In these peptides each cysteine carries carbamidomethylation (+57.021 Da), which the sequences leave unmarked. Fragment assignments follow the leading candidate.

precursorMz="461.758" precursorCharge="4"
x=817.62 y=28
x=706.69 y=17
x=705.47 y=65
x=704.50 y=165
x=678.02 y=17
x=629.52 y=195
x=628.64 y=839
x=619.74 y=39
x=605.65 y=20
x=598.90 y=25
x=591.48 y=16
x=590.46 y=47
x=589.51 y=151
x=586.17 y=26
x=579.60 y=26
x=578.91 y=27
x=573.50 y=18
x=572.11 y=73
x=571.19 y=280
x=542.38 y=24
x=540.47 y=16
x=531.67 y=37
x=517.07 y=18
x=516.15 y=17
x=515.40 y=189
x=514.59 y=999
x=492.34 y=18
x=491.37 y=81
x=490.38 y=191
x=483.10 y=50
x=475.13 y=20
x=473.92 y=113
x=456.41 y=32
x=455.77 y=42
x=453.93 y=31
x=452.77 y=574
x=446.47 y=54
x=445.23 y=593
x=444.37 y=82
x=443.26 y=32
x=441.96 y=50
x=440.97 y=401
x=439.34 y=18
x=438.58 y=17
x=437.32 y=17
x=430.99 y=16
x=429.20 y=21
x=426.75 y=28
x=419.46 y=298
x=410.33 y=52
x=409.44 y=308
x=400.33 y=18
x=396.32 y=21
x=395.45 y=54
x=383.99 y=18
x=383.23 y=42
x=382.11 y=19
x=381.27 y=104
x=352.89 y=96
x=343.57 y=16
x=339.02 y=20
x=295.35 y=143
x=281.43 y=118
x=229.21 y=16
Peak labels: 440.97 y8 2+ | 514.59 y9 2+ +F | 571.19 y10 2+ +L | 381.27 y10 3+ | 628.64 y11 2+ +D | 490.38 b5 | 589.51 b6 +V | 295.35 b6 2+ | 704.50 b7 +D | 352.89 b7 2+ | 817.62 b8 +L | 409.44 b8 2+ | 483.10 b9 2+ +F | 473.92 b9-H2O 2+ | 419.46 b4 or y11 3+ | 491.37 b5 iso1 | 590.46 b6 iso1 | 705.47 b7 iso1
Candidate: IHAPAVDLFDGLHPTLK
Certainty: 0.99
Calculated monoisotopic mass: 1842.9992 Da
Bond coverage: 5 of 16
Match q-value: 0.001
Species: Selaginella moellendorffii
Measured neutral mass: 1843.003 Da
Order not shown by the fragments: I1-A5, D10-K17

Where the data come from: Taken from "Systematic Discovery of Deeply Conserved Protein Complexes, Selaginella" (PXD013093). organism=Selaginella moellendorffii. Experimental condition: run type: fraction series; material: green tissue; extract: native protein extract, size exclusion chromatography; fraction: SEC fraction 30. Proteins were proteolysed with trypsin. Run on Orbitrap Fusion Lumos. Fragment masses are of low resolution, good to about 0.5 m/z.